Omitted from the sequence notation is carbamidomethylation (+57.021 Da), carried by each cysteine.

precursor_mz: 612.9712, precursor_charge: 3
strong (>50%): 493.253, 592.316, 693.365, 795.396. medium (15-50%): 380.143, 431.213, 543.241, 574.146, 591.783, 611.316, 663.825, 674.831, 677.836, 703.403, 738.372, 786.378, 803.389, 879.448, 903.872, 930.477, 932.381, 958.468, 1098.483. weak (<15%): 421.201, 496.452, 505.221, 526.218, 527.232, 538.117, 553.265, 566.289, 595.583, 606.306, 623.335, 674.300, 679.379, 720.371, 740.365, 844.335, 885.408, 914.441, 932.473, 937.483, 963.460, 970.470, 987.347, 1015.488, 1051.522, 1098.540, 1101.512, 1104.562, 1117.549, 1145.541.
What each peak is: 493.25 is y5; 526.22 is b5; 592.32 is y6; 663.83 is b12-H2O++; 693.37 is y7; 720.37 is b7-H2O; 738.37 is b7; 795.40 is b8; 803.39 is b15++; 879.45 is y8; 958.47 is b9
Top candidate: TAHSELVGYWTVGFGGR
How sure: 0.99
Modified residues: none; Calculated mass: 1835.8955 Da; Explained intensity: 44%; Protein: Nipsnap homolog 3A (Nipsnap3a, B1AWZ3); Location: 64-80; Precursor neutral mass: 1835.892 Da; Order not fixed by the main ion series: T1-E5, L6-V7, G13-G15, G16-R17

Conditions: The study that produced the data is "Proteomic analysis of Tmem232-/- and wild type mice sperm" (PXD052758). Material from Mus musculus was analysed. Sample conditions: material: sperm from caudal epididymis; time: 8 weeks old; multiplexed genotypes: Tmem232 knockout and wild type. Protease: trypsin. The mass spectrometer used for acquisition was timsTOF Pro. Fragments with a clear isotope pattern were recalculated as singly charged ions.